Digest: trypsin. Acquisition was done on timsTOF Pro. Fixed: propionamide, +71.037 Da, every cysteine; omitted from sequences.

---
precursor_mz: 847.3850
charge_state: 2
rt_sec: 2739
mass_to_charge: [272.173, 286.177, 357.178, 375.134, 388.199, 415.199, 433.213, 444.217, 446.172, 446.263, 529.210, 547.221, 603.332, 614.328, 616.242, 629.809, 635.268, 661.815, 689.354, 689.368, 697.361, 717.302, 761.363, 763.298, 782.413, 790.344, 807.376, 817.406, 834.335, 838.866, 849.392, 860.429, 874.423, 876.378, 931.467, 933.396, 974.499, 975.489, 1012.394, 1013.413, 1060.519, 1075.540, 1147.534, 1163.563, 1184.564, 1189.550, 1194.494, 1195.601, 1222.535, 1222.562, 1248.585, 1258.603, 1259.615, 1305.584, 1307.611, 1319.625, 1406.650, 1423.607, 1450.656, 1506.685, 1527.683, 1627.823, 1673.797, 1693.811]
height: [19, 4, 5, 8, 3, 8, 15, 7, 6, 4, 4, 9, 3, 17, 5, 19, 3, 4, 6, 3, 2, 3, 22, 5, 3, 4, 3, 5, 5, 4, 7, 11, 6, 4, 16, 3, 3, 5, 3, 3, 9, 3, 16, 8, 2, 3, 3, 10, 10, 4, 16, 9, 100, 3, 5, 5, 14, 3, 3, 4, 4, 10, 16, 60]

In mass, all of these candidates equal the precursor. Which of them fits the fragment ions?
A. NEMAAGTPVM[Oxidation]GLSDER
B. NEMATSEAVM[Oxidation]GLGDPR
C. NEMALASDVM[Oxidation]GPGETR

It is B, NEMATSEAVM[Oxidation]GLGDPR.

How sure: 99%
What each peak is: y2 = 272.173, y4 = 444.217, y6 = 614.328, y7 = 761.363, y8 = 860.429, y9 = 931.467, y10 = 1060.519, y11 = 1147.534, y12 = 1248.585, y13 = 1319.625, y14 = 1450.656, y15 2+ = 790.344, b3 = 375.134, b4 = 446.172, b5 = 547.221, b7 = 763.298, b8 = 834.335, b9 = 933.396, y7-CH4SO = 697.361, b5-H2O = 529.210, b6-H2O = 616.242, precursor-NH3 2+ = 838.866